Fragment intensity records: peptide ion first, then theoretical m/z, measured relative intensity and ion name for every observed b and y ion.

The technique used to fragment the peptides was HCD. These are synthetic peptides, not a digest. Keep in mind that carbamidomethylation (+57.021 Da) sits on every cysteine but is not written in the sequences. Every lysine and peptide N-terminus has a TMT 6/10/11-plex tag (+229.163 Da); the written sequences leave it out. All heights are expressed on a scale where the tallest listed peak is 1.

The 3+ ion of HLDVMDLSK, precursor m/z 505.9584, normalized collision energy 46
184.118|0.09 b(1)(2+)
240.660|0.03 b(2)(2+)
298.174|0.69 b(3)(2+)
347.708|0.02 b(4)(2+)
367.229|0.76 b(1)
376.276|0.24 y(1)
463.308|0.56 y(2)
480.313|0.15 b(2)
576.392|0.14 y(3)
595.340|1.00 b(3)
691.419|0.11 y(4)
694.409|0.10 b(4)
822.459|0.01 y(5)
825.449|0.01 b(5)
940.476|0.03 b(6)

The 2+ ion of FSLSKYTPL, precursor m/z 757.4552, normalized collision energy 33
229.155|0.14 y(2)
330.202|0.03 y(3)
377.239|0.09 b(1)
464.271|0.05 b(2)
511.326|0.10 b(5)(2+)
577.355|0.04 b(3)
592.858|0.26 b(6)(2+)
643.381|1.00 b(7)(2+)
664.387|0.02 b(4)
850.524|0.01 y(5)
937.556|0.03 y(6)
1050.640|0.01 y(7)
1137.672|0.04 y(8)
1184.708|0.01 b(6)
1285.756|0.03 b(7)

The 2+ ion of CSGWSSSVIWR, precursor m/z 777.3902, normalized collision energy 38
175.119|1.00 y(1)
361.198|0.21 y(2)
390.201|0.66 b(1)
474.282|0.05 y(3)
477.233|0.17 b(2)
534.254|0.21 b(3)
573.351|0.08 y(4)
720.334|0.22 b(4)
747.415|0.11 y(6)
807.366|0.12 b(5)
834.447|0.16 y(7)
894.398|0.14 b(6)
981.430|0.46 b(7)
1020.526|0.12 y(8)
1080.498|0.51 b(8)
1164.580|0.33 y(10)
1193.582|0.27 b(9)

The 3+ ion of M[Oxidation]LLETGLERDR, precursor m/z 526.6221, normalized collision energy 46
175.119|1.00 y(1)
223.627|0.13 y(3)(2+)
288.148|0.02 y(4)(2+)
290.146|0.17 y(2)
344.690|0.03 y(5)(2+)
373.201|0.16 y(6)(2+)
377.206|0.19 b(1)
423.725|0.29 y(7)(2+)
446.247|0.02 y(3)
488.246|0.07 y(8)(2+)
490.290|0.16 b(2)
544.788|0.08 y(9)(2+)
575.290|0.03 y(4)
601.330|0.10 y(10)(2+)
603.374|0.05 b(3)
688.374|0.01 y(5)
732.416|0.02 b(4)
745.395|0.04 y(6)
846.443|0.04 y(7)
975.485|0.02 y(8)
1088.569|0.02 y(9)
1201.654|0.02 y(10)

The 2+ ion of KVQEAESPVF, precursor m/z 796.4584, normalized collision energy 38
166.086|0.06 y(1)
265.155|0.11 y(2)
362.207|0.16 y(3)
449.239|0.03 y(4)
507.821|0.50 b(5)(2+)
572.342|1.00 b(6)(2+)
587.428|0.28 b(1)
615.858|0.72 b(7)(2+)
664.385|0.12 b(8)(2+)
686.497|0.10 b(2)
713.919|0.04 b(9)(2+)
814.555|0.09 b(3)
943.598|0.15 b(4)
1014.635|0.11 b(5)
1143.677|0.17 b(6)
1230.709|0.09 b(7)

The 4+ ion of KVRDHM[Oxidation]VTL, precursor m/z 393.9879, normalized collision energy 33
132.102|0.20 y(1)
233.150|0.10 y(2)
319.880|0.30 b(4)(3+)
365.566|1.00 b(5)(3+)
414.578|0.80 b(6)(3+)
421.802|0.02 b(3)(2+)
447.601|0.13 b(7)(3+)
479.316|0.27 b(4)(2+)
481.283|0.03 b(8)(3+)
547.845|0.32 b(5)(2+)
621.363|0.11 b(6)(2+)

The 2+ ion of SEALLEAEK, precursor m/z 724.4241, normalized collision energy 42
317.202|0.30 b(1)
376.276|0.57 y(1)
446.245|0.76 b(2)
505.318|0.17 y(2)
517.282|1.00 b(3)
576.355|0.41 y(3)
630.366|0.81 b(4)
705.398|0.28 y(4)
743.450|0.42 b(5)
818.482|0.18 y(5)
872.493|0.40 b(6)
931.566|0.08 y(6)
943.530|0.20 b(7)
1002.603|0.11 y(7)
1072.572|0.08 b(8)